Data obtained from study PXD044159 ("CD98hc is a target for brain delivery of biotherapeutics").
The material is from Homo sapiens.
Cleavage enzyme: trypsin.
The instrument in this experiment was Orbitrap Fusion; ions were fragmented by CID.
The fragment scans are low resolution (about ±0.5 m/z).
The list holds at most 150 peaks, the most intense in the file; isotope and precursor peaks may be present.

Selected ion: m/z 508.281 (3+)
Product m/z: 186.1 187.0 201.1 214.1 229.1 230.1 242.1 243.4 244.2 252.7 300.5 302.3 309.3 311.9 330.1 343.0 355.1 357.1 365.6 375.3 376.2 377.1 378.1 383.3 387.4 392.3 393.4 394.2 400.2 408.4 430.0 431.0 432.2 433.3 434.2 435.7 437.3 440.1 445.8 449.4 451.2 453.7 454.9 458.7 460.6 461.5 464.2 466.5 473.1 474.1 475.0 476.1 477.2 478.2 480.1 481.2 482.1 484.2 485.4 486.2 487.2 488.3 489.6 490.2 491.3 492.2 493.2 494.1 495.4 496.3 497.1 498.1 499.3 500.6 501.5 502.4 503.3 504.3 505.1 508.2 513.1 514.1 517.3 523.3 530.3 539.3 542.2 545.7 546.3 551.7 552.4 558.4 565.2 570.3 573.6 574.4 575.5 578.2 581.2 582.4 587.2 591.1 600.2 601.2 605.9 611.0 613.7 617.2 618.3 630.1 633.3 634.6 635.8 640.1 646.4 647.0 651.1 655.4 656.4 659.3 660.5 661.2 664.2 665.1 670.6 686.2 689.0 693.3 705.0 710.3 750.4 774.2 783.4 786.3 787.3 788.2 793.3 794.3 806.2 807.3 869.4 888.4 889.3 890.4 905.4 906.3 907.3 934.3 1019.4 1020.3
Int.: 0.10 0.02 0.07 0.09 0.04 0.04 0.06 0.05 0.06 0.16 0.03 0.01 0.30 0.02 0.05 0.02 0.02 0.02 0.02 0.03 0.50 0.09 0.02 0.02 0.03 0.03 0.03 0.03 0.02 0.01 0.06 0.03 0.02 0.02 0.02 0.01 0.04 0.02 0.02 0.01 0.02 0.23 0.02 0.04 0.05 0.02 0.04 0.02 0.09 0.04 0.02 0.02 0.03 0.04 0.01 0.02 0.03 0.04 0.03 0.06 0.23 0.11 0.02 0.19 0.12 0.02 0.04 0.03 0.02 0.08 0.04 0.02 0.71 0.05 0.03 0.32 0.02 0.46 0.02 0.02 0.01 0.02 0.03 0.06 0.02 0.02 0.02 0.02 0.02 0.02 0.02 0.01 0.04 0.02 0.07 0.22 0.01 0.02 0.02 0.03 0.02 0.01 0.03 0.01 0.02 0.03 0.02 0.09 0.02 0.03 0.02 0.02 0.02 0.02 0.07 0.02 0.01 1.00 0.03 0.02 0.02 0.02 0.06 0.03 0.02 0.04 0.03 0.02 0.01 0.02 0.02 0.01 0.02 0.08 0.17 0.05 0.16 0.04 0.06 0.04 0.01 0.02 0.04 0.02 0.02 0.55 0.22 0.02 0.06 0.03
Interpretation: NVYTGEEILQK(+229.16), 0.99
Chemical formula: C65[13C]4H112N15[15N]O22
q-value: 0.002
Protein match: Vascular endothelial growth factor receptor 1 (FLT1, P17948)
Residues: 640-650
Organism: Homo sapiens
Interpreted peaks:
655.4 y9 2+
906.3 b8
376.2 y1
504.3 y2
502.4 prec-H2O 3+
309.3 y3 2+
453.7 b8 2+
487.2 y2-NH3
907.3 b8 iso1
574.4 b10 2+
252.7 y2 2+
793.3 b7
186.1 a2
214.1 b2
617.2 y3
1019.4 b9
664.2 b6
478.2 b4
794.3 b7 iso1
1020.3 b9 iso1
665.1 b6 iso1
618.3 y3 iso1